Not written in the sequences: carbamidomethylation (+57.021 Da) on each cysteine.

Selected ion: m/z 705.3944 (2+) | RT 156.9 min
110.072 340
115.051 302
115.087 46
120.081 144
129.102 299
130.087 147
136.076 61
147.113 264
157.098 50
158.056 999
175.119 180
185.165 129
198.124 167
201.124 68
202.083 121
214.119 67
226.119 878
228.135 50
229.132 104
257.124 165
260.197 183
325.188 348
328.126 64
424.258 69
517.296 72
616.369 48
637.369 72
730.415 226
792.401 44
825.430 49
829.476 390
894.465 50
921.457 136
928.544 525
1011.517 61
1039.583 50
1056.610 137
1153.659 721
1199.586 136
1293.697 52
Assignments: 158.056 b1; 226.119 internal PQ; 1153.659 y10; 928.544 y8; 829.476 y7; 325.188 internal VPQ; 129.102 y1-H2O; 147.113 y1; 730.415 y6; 260.197 y2; 198.124 internal PQ-CO; 257.124 b2; 130.087 y1-NH3; 1056.610 y9; 229.132 a2; 517.296 y4; 637.369 internal PQVVNV; 424.258 internal VPQV; 214.119 internal VN; 1039.583 y9-NH3; 228.135 internal QV; 616.369 y5
Candidate: [Carbamyl]-NVPQVVNVQELK
Confidence: 99%
Modified residues: carbamylation on the N-terminus | Error: +4.8 ppm | Precursor neutral mass: 1408.774 Da | Order not shown by the fragments: Q9-E10

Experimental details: Sampled organism(s): Homo sapiens. Recorded for this sample: strain: HEK293T; material: cells; method: Q Exactive, data-dependent MS/MS. The proteins were cleaved with trypsin. For these spectra the fragmentation method was HCD.